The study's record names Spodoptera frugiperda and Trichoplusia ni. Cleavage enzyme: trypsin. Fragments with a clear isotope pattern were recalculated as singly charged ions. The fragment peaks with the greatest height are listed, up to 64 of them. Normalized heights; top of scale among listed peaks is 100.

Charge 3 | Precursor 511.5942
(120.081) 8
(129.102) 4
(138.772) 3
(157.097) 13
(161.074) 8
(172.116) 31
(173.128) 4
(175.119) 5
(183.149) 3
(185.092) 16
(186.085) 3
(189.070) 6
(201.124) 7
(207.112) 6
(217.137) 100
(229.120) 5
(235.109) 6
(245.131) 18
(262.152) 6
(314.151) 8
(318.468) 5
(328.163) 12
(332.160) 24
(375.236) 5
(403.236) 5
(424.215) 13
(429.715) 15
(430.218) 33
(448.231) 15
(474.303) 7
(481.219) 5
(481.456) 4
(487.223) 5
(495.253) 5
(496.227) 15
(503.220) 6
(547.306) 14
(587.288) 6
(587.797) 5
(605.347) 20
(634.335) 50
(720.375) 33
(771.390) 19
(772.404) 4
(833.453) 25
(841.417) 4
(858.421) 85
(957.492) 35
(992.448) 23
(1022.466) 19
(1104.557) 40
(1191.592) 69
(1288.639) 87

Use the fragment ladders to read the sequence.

The precursor is at m/z 511.5942, its charge is 3+, and its neutral mass is 1531.761 Da.

y ions read from the C-terminal end; the starting point is water plus a proton (19.018):
y1 175.119: +156.101 = R
y2 262.152: +87.033 = S
y3 448.231: +186.079 = W
y4 547.306: +99.075 = V
y5 634.335: +87.029 = S
y6 771.390: +137.055 = H
y7 858.421: +87.031 = S
y8 957.492: +99.071 = V
y9 1104.557: +147.065 = F
y10 1191.592: +87.035 = S
y11 1288.639: +97.047 = P
Gap from the last y ion to MH+: 244.13 = a gap, perhaps F + P, or L/I + M

So far the sequence reads (244.13 Da)PSFVSHSVWSR, with masses in place of the unread parts.

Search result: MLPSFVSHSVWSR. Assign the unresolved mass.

244.13 Da is ML, whose residues add up to 244.125.
The peptide's calculated mass is 1531.761 Da.

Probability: 0.99
Interpreted peaks:
* 120.081 = imm(F)
* 157.097 = internal-PS-CO
* 175.119 = y1
* 185.092 = internal-PS
* 207.112 = internal-SF-CO
* 217.137 = a2
* 235.109 = internal-SF
* 245.131 = b2
* 262.152 = y2
* 314.151 = internal-PSF-H2O
* 332.160 = internal-PSF
* 429.715 = y7²⁺
* 430.218 = y3-H2O
* 448.231 = y3
* 547.306 = y4
* 587.288 = y10-H2O²⁺
* 587.797 = y10-NH3²⁺
* 634.335 = y5
* 771.390 = y6
* 858.421 = y7
* 957.492 = y8
* 1104.557 = y9
* 1191.592 = y10
* 1288.639 = y11